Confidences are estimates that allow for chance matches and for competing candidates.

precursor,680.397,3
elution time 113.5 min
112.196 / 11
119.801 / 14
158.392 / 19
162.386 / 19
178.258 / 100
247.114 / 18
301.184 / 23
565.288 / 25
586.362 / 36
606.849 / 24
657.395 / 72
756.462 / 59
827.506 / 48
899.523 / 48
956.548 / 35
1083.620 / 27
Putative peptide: ASLLKGVETLAEAVAATLGPK
Estimated probability: 0.90
Modifications: none
Elemental formula: C91H159N23O29
Matched intensity: 60%
Bond coverage: 7 of 20
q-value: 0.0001
Residues the ladder does not order: A1-T9, L10-A11, A16-L18, G19-K21
Fragment matches: {"301.184": "y(3)", "586.362": "y(6)", "606.849": "b(12)^2", "657.395": "y(7)", "756.462": "y(8)", "827.506": "y(9)", "899.523": "b(9)", "956.548": "y(10)"}

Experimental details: Recorded for this sample: organism: Saccharomyces cerevisiae. Proteins were proteolysed with trypsin. The peptide ions were fragmented by HCD.